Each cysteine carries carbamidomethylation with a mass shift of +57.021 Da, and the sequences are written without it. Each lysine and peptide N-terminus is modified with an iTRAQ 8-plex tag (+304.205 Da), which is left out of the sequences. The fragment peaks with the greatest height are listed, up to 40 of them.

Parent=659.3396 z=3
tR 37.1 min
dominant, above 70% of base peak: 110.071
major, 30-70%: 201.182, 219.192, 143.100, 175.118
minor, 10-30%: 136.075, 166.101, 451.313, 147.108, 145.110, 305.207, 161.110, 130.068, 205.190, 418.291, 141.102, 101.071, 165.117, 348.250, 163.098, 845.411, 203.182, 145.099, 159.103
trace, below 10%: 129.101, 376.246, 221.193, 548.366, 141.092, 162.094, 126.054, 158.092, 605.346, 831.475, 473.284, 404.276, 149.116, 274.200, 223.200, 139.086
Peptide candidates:
1. LIDGQHYAADDVAQR | 0.40
What each peak is:
110.07 imm H
175.12 y1
136.08 imm Y
418.29 b1
101.07 imm Q
845.41 y8
158.09 y1-NH3
831.48 b5
473.28 y4

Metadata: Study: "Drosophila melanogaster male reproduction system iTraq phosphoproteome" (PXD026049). The origin of the sample is Drosophila melanogaster. Experimental condition: material: male reproductive system (testis, accessory gland, ejaculatory duct, ejaculatory bulb); extract: TiO2 phosphopeptide enrichment; mixed conditions: Wolbachia wMel-infected and uninfected males, 3 replicates each. Digestion protease: trypsin. MS/MS on Q Exactive HF, fragmentation by HCD.